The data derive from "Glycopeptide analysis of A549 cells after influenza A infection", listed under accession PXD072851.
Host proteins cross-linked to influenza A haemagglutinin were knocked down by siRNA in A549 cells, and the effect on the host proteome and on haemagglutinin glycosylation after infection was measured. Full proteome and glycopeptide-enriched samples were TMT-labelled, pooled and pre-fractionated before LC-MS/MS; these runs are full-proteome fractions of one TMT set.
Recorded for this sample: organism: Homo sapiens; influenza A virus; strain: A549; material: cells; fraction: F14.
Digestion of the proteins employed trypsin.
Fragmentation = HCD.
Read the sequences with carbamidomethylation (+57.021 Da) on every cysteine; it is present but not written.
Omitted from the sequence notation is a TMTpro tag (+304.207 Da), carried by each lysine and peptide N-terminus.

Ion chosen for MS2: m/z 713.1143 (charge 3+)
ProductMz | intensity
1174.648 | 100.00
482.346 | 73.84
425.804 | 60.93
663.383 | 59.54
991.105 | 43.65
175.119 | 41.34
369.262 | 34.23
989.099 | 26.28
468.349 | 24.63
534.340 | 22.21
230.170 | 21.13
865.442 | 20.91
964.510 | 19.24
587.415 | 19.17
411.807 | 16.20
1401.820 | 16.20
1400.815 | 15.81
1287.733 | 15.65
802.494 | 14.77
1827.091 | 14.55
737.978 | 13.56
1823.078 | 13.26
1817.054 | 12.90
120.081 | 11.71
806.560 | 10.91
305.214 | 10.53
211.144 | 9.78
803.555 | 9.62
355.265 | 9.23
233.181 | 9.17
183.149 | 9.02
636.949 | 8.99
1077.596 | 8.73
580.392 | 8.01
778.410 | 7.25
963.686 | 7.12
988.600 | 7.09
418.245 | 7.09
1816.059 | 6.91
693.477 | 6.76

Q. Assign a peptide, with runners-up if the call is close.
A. KLLPLVSDEVFIR
Confidence: 0.99
Runners-up: none close

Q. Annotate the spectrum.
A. 120.081 imm(F) | 175.119 y(1) | 183.149 internal LP-28 | 211.144 internal LP | 305.214 whole tag | 369.262 b(1)^2+ | 418.245 y(3)-17 | 425.804 b(2)^2+ | 482.346 b(3)^2+ | 534.340 y(4) | 587.415 b(5)^2+ | 636.949 b(6)^2+ | 663.383 y(5) | 737.978 b(8)^2+ | 778.410 y(6) | 802.494 b(9)^2+ | 865.442 y(7) | 963.686 b(3) | 964.510 y(8) | 1077.596 y(9) | 1174.648 y(10) | 1287.733 y(11) | 1400.815 y(12) | 1401.820 y(12) isotope